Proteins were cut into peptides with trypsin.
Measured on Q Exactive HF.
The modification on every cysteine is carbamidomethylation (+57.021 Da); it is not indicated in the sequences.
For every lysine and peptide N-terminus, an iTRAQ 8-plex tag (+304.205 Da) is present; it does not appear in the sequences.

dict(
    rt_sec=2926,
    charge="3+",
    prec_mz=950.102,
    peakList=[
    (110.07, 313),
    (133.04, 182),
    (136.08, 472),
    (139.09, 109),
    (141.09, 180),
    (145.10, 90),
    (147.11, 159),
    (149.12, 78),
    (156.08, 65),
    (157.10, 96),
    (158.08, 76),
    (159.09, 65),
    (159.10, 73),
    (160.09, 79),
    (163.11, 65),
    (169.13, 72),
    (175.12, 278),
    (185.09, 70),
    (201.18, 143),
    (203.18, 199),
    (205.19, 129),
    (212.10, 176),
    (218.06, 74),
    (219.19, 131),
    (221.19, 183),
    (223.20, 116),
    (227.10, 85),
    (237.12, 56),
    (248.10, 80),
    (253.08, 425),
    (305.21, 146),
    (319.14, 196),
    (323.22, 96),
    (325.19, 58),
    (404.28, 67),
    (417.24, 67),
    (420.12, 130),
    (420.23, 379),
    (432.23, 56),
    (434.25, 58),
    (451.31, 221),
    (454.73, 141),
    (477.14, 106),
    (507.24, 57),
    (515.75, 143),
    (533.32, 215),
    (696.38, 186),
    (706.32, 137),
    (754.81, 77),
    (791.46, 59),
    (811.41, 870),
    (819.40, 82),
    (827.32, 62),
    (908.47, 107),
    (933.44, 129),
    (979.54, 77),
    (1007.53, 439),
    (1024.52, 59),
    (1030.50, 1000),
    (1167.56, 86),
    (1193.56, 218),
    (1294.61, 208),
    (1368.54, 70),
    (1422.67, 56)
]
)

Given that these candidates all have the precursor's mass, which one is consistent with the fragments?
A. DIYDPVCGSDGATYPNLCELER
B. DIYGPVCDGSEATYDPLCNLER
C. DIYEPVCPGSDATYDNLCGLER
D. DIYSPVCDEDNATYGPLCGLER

The answer is A, DIYDPVCGSDGATYPNLCELER.

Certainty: secure, 99%
Explained peaks: y8 = 1030.50 | b4 = 811.41 | immonium Y = 136.08 | b6 = 1007.53 | b1 = 420.23 | y1 = 175.12 | y9 = 1193.56 | b2 = 533.32 | y10 = 1294.61 | b3 = 696.38 | immonium C(cam) = 133.04 | int(PN) = 212.10 | y8²⁺ = 515.75 | y5 = 706.32 | int(CGSD) = 420.12 | y7 = 933.44 | b5 = 908.47 | b7 = 1167.56 | y6 = 819.40 | a6 = 979.54 | int(CG) = 218.06 | y3 = 417.24 | int(PNL) = 325.19 | y8-NH3²⁺ = 507.24 | y12 = 1422.67